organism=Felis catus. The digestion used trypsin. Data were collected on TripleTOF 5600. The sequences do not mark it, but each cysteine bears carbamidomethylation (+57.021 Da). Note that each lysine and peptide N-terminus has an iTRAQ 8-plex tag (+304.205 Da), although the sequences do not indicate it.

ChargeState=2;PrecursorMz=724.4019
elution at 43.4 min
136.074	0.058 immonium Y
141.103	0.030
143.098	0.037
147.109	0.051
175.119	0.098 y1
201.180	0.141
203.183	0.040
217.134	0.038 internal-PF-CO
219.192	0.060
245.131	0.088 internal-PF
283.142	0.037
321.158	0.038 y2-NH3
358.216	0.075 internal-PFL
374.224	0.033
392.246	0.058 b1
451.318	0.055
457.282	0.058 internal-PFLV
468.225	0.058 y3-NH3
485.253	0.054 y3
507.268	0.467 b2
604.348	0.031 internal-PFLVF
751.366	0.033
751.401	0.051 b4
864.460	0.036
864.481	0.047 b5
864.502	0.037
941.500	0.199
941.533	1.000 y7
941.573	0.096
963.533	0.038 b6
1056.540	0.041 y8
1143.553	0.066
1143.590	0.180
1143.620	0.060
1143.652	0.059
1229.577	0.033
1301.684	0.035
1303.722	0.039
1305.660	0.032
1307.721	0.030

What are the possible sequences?
SDPFLVFYR (0.99)

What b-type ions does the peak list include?
b1, b2, b4, b5 and b6.

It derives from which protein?
Copine family member 9 (CPNE9, A0ABI7W0F6), residues 243 to 251; number of other genes with the same peptide: 2.